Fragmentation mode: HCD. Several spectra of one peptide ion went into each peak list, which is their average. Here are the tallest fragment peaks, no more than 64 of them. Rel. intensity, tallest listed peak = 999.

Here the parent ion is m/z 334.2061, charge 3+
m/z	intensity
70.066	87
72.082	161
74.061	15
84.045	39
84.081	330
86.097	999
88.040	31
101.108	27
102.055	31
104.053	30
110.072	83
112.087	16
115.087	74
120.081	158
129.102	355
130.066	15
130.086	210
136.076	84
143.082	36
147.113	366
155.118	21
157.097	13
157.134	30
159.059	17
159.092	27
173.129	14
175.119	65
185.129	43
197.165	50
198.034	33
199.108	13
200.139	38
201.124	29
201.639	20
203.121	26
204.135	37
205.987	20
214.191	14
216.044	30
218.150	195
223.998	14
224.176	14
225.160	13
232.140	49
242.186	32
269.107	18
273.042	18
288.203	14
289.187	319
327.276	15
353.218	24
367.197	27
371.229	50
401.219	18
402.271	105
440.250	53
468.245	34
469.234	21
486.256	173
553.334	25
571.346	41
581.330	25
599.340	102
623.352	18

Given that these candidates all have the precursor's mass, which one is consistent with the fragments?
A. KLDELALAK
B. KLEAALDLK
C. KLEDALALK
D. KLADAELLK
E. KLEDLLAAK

Option E: KLEDLLAAK.

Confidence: confident
Ions assigned: 86.10 -> imm. L/I, 147.11 -> y1, 129.10 -> y1-H2O, 84.08 -> imm. K-NH3, 289.19 -> y3, 130.09 -> y1-NH3, 218.15 -> y2, 486.26 -> b4, 402.27 -> y4, 599.34 -> b5, 115.09 -> AA-CO internal, 371.23 -> b3, 185.13 -> LA internal, 571.35 -> a5, 84.05 -> imm. E-H2O, 200.14 -> y2-H2O, 143.08 -> AA internal, 468.25 -> b4-H2O, 242.19 -> b2, 88.04 -> imm. D, 102.06 -> imm. E, 157.13 -> LA-CO internal, 201.12 -> y2-NH3, 101.11 -> a1, 581.33 -> b5-H2O, 353.22 -> b3-H2O, 469.23 -> b4-NH3, 201.64 -> y4++, 74.06 -> y1++, 224.18 -> b2-H2O, 214.19 -> a2, 225.16 -> b2-NH3